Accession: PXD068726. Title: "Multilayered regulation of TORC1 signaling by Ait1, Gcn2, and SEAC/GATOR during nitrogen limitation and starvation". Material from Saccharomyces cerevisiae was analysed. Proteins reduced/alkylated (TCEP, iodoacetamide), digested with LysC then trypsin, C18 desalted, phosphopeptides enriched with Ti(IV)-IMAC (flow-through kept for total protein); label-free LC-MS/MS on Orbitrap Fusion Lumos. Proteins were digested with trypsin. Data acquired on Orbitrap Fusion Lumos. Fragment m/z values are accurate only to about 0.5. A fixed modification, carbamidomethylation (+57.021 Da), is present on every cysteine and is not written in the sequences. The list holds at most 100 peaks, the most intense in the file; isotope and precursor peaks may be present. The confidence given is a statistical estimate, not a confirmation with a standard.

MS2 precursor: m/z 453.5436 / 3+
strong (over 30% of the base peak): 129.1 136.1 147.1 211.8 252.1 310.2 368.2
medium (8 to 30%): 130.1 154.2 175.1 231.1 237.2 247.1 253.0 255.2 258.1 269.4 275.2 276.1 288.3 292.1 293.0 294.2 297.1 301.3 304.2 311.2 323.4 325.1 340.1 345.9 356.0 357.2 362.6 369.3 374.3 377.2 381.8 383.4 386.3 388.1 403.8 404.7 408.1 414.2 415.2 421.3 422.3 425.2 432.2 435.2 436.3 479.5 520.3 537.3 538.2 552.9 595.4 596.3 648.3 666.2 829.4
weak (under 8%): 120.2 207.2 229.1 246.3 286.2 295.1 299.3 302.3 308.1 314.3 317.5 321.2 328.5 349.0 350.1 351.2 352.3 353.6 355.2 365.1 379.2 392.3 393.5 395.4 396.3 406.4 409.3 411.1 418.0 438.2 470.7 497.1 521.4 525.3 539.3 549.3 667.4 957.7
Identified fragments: 147.1 is y1 | 275.2 is y2 | 211.8 is y3^2+ | 537.3 is y4 | 269.4 is y4^2+ | 666.2 is y5 | 829.4 is y6 | 415.2 is y6^2+ | 957.7 is y7 | 479.5 is y7^2+ | 552.9 is y8^2+ | 596.3 is y9^2+ | 255.2 is b2 | 129.1 is y1-H2O | 520.3 is y4-NH3 | 304.2 is b3-H3PO4 | 432.2 is b4-H3PO4 | 421.3 is prec-H3PO4^3+ | 120.2 is imm(F) | 136.1 is imm(Y) | 521.4 is y4-NH3 isotope | 667.4 is y5 isotope
Leading candidate: S(+79.97)SFKYEDFKK
Estimated probability: 0.80
Competing matches: SS(+79.97)FKYEDFKK 0.20
The fragments leave the site open.
Protein match: Inhibitor of glycogen debranching 1 (IGD1, P43598)
Organism: Saccharomyces cerevisiae
Precursor neutral mass: 1357.609 Da